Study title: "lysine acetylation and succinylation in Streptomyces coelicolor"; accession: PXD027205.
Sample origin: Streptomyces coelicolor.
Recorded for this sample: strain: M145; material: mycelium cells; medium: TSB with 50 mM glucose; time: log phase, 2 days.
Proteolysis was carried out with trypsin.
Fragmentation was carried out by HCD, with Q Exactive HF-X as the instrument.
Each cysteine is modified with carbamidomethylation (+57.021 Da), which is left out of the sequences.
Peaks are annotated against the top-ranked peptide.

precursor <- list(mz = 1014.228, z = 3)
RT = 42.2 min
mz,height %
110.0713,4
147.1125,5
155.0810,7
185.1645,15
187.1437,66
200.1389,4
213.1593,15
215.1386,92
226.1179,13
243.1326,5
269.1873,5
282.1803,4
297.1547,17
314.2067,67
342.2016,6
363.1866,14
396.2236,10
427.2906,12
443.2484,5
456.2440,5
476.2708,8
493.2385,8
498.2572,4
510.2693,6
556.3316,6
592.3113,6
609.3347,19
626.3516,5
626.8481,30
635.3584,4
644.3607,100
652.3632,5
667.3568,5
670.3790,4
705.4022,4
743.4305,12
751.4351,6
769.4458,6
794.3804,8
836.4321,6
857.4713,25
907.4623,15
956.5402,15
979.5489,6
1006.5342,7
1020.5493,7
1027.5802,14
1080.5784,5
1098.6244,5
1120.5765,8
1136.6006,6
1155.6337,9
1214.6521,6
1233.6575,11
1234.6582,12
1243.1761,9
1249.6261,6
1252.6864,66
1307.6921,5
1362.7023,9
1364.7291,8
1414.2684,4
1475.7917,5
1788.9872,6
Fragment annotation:
  147.1125 y1 +K
  363.1866 y3 +SE
  476.2708 y4 +L
  644.3607 y6 +PA
  743.4305 y7 +V
  857.4713 y8 +N
  956.5402 y9 +V
  1027.5802 y10 +A
  1155.6337 y12 +GA
  1252.6864 y13 +P
  626.8481 y13(2+)
  1214.6521 y24(2+)
  1243.1761 y25(2+) +G
  1307.6921 y26(2+) +E
  215.1386 b2 +TI
  314.2067 b3 +V
  427.2906 b4 +I
  556.3316 b5 +E
  670.3790 b7 +GG
  769.4458 b8 +V
  1788.9872 b17
  626.3516 y6-H2O
  652.3632 b7-H2O
  751.4351 b8-H2O
  187.1437 a2
  155.0810 internal-PG
  185.1645 internal-IV-CO
  213.1593 internal-IV
  226.1179 internal-PGA
  243.1326 internal-IE
  282.1803 internal-PAL
  297.1547 internal-PGAA
  342.2016 internal-VIE
  396.2236 internal-PGAAV
  498.2572 internal-PALSE
  510.2693 internal-PGAAVN
  110.0713 immonium H
Interpretation: TIVIEGGVISDHK(+42.01)GINLPGAAVNVPALSEK (0.99)
PTMs: acetylation on K13 | Bonds covered: 17 of 29 | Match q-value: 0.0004 | Protein: Pyruvate kinase (pyk2, Q9L299) | Location: 142-171 | Organism: Streptomyces coelicolor | Residues the ladder does not order: T1-I2, I9-L17, G19-A20, P25-A26, S28-E29